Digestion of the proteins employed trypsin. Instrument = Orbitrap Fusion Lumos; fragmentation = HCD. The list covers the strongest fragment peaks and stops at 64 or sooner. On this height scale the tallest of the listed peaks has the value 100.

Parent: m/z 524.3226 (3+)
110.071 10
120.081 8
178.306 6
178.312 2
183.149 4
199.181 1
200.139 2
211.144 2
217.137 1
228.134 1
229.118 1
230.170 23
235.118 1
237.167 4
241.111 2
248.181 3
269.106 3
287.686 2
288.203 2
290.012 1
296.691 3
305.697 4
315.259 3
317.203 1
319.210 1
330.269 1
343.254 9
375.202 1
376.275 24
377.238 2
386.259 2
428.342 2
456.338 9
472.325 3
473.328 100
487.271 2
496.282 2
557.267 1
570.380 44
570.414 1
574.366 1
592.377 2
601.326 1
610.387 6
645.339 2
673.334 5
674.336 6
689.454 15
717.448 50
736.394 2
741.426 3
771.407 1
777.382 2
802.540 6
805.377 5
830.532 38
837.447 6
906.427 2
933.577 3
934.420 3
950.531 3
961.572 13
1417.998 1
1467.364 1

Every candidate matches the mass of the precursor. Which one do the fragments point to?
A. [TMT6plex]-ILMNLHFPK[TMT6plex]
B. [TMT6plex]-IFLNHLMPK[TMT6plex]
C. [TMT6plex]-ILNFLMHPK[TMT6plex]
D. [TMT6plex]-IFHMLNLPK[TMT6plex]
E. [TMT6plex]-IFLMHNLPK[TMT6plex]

Select C ([TMT6plex]-ILNFLMHPK[TMT6plex]).

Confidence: very strong
Fragment annotation: 110.07 [imm(H)]; 120.08 [imm(F)]; 200.14 [int. LN-28]; 228.13 [int. LN]; 230.17 [cleaved tag]; 235.12 [int. HP]; 237.17 [y2^2]; 241.11 [int. MH-28]; 269.11 [int. MH]; 305.70 [y3^2]; 315.26 [a1]; 343.25 [b1]; 375.20 [int. LNF]; 376.28 [y1]; 428.34 [a2]; 456.34 [b2]; 473.33 [y2]; 570.38 [b3]; 592.38 [y3-18]; 610.39 [y3]; 689.45 [a4]; 717.45 [b4]; 741.43 [y4]; 802.54 [a5]; 830.53 [b5]; 933.58 [a6]; 961.57 [b6]